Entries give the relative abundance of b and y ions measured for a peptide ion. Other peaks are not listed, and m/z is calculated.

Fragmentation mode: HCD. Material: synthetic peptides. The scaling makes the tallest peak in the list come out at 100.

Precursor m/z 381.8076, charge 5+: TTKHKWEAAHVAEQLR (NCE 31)
175.119	100	y1
203.103	5	b2
288.203	62	y2
298.679	3	b5(2+)
331.198	3	b3
358.208	2	y6(2+)
375.200	2	y10(3+)
391.719	6	b6(2+)
397.540	25	b10(3+)
416.262	8	y3
430.563	4	b11(3+)
454.242	5	b12(3+)
456.240	4	b7(2+)
468.257	6	b4
491.759	4	b8(2+)
497.256	4	b13(3+)
527.277	36	b9(2+)
595.807	88	b10(2+)
616.341	3	y5
645.341	6	b11(2+)
680.860	3	b12(2+)
745.381	2	b13(2+)
1053.548	4	b9

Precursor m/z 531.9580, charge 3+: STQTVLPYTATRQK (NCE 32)
147.113	6	y1
189.087	21	b2
216.140	1	y3(2+)
266.664	1	y4(2+)
275.171	1	y2
302.182	2	y5(2+)
317.146	2	b3
352.706	6	y6(2+)
418.193	4	b4
431.272	2	y3
434.238	4	y7(2+)
482.764	100	y8(2+)
517.262	1	b5
532.320	13	y4
539.306	34	y9(2+)
588.840	7	y10(2+)
603.357	19	y5
630.346	6	b6
639.364	15	y11(2+)
703.394	4	y12(2+)
704.405	35	y6
724.381	1	b13(2+)
867.468	14	y7
964.521	69	y8
1077.605	9	y9
1176.674	3	y10

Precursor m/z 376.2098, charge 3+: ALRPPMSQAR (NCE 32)
171.118	19	b3(2+)
175.119	48	y1
185.128	11	b2
219.645	17	b4(2+)
246.156	22	y2
268.171	10	b5(2+)
341.230	65	b3
345.174	3	y6(2+)
374.215	20	y3
393.700	11	y7(2+)
438.282	55	b4
461.247	100	y4
471.751	48	y8(2+)
528.293	36	y9(2+)
592.287	20	y5
666.376	7	b6
689.340	11	y6
753.408	4	b7
786.393	28	y7

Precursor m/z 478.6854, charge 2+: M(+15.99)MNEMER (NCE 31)
175.119	42	y1
279.083	6	b2
304.162	18	y2
435.202	21	y3
564.245	21	y4
678.288	100	y5
809.328	15	y6